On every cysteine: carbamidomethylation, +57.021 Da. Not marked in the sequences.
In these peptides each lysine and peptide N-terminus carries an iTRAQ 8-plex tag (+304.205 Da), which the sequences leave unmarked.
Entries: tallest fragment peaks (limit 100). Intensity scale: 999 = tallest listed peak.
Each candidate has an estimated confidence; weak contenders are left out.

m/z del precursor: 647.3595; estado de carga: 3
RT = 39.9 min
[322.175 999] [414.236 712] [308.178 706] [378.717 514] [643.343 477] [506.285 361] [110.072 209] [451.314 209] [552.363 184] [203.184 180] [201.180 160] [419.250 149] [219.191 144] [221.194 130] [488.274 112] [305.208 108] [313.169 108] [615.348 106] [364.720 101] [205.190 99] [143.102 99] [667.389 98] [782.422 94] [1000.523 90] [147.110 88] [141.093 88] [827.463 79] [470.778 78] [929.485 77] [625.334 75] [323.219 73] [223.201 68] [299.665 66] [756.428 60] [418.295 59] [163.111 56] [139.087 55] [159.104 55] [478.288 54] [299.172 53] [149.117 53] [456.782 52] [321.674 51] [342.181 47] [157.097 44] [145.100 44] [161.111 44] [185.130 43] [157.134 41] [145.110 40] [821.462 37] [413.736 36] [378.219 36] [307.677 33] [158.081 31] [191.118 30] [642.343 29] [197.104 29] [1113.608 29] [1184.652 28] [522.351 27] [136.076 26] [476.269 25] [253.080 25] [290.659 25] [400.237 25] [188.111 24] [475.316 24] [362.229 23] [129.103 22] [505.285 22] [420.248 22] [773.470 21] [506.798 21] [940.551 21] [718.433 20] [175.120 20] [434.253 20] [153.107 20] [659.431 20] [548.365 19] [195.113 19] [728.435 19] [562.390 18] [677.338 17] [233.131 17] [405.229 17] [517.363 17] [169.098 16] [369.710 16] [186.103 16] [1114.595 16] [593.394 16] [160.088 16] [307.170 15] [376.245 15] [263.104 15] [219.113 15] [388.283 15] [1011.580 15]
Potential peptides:
  NSHIAIAFDDTK | 0.99
Precursor error: -3.0 ppm | Bonds covered: 11 of 11 | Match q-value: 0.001 | Order taken from the database: none
Assignments:
H immonium: 110.07
int IA-CO: 157.13
int IA: 185.13
int AF-CO: 191.12
int AF: 219.11
int FD: 263.10
b3-H2O++: 313.17
b3++: 322.18
b4-H2O++: 369.71
b4++: 378.72
b5-H2O++: 405.23
b5++: 414.24
b1+: 419.25
y1+: 451.31
b6++: 470.78
a2+: 478.29
b2-H2O+: 488.27
b2+: 506.29
y2+: 552.36
a3+: 615.35
b3-H2O+: 625.33
b3+: 643.34
y3+: 667.39
a4+: 728.44
b4+: 756.43
y4+: 782.42
b5+: 827.46
y5+: 929.49
b6+: 940.55
y6+: 1000.52
b7+: 1011.58
y7+: 1113.61
y8+: 1184.65

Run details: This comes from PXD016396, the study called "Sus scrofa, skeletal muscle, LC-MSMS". The sample material stems from Sus scrofa domesticus. The sample: run type: fraction series; strain: Duroc x Landrace x Large White crossbred; material: longissimus dorsi skeletal muscle; multiplexed diets: control (1.31% lysine), lysine deficiency (0.83% lysine), lysine rescue, pooled reference; fraction: 12. The protease used was trypsin. Spectra were acquired by HCD fragmentation; the instrument was Orbitrap Fusion.